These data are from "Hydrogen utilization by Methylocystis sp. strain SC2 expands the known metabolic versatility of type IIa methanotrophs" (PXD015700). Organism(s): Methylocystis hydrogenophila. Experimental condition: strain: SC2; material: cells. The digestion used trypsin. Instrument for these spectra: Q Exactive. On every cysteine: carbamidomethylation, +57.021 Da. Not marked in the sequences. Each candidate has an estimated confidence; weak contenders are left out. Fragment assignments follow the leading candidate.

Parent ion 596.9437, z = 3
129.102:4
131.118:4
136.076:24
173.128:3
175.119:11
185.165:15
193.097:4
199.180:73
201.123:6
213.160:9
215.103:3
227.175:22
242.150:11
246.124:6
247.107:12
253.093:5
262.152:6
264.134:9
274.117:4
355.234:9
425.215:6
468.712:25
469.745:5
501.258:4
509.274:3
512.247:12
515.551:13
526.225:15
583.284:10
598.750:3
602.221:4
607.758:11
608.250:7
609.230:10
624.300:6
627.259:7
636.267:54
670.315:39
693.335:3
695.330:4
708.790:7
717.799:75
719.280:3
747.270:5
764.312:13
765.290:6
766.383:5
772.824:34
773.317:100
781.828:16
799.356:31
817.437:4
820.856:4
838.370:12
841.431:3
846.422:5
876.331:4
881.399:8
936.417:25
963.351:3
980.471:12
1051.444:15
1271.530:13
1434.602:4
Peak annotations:
175.12: y1 +R
262.15: y2 +S
425.22: y3 +Y
512.25: y4 +S
583.28: y5 +A
670.32: y6 +S
799.36: y7 +E
936.42: y8 +H
468.71: y8^2+
1051.44: y9 +D
526.23: y9^2+
607.76: y10^2+ +Y
1271.53: y11 +G
636.27: y11^2+
1434.60: y12 +Y
717.80: y12^2+
781.83: y13^2+ +Q
838.37: y14^2+ +L
227.18: b2 +LL
355.23: b3 +Q
598.75: y10-18^2+
627.26: y11-18^2+
708.79: y12-18^2+
772.82: y13-18^2+
773.32: y13-17^2+
199.18: a2
242.15: internal-LQ
253.09: internal-DH
136.08: Y immonium
Best match: LLQYGYDHESASYSR (prob. 99%)
Chemical formula: C79H113N21O27
Calculated monoisotopic mass: 1787.8115 Da
Explained intensity: 76%
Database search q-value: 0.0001
Precursor neutral mass: 1787.809 Da
Order not fixed by the main ion series: none